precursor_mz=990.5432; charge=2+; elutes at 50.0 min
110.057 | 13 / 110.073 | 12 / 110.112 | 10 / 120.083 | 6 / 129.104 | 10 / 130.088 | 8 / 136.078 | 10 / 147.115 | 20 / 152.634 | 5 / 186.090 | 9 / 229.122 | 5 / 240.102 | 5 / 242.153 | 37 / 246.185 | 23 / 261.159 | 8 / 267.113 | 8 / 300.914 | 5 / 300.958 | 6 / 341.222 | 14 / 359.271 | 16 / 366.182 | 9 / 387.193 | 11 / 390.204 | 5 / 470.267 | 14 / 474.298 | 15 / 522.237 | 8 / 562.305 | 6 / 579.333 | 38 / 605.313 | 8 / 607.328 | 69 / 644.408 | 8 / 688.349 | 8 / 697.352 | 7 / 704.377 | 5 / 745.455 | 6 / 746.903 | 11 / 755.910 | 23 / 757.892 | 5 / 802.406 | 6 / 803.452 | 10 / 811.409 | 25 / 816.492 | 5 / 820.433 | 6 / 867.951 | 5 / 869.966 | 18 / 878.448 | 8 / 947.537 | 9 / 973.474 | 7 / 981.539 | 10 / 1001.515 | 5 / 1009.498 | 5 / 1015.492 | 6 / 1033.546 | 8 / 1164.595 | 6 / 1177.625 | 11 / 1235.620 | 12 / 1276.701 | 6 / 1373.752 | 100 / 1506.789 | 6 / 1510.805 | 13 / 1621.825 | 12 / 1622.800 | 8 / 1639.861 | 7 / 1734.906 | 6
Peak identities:
y1	147.115
y2	246.185
y3	359.271
y4	474.298
y6	644.408
y7	745.455
y8	816.492
y9	947.537
y11	1177.625
y12	1276.701
y13	1373.752
y14	1510.805
y14^2	755.910
y15	1639.861
y15^2	820.433
y16^2	869.966
b2	242.153
b3	341.222
b4	470.267
b5	607.328
b6	704.377
b7	803.452
b9	1033.546
b10	1164.595
b11	1235.620
b13^2	697.352
b14	1506.789
b15	1621.825
b15^2	811.409
b16	1734.906
b16^2	867.951
y1-H2O	129.104
y1-NH3	130.088
y14-H2O^2	746.903
b13-H2O^2	688.349
b15-H2O^2	802.406
a5	579.333
p-H2O^2	981.539
internal-VE	229.122
internal-EH	267.113
internal-VEH	366.182
internal-TGID	387.193
immonium H	110.073
Ranked matches:
* IQVEHPVTEMATGIDIVK (confidence 99%)
Modified residues: none | Molecular formula: C87H146N22O28S | Calculated monoisotopic mass: 1979.0398 Da | Precursor mass error: +16.2 ppm | Matched intensity: 82% | Backbone bonds with an ion: 15 of 17 | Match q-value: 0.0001 | Measured neutral mass: 1979.072 Da | Residues whose order the peaks leave open: I1-Q2, T8-E9

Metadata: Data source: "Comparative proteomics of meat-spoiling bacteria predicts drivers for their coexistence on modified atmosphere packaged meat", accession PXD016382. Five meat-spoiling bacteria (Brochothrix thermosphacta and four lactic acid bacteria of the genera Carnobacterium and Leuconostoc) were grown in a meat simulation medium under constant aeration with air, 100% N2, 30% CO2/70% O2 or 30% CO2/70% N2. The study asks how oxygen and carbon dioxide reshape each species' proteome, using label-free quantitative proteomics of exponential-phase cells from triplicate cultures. Sample conditions: material: bacterial cells; medium: meat simulation medium; time: exponential growth phase. Cleaved with trypsin. For these measurements the instrument was Q Exactive HF-X and fragmentation was done by HCD.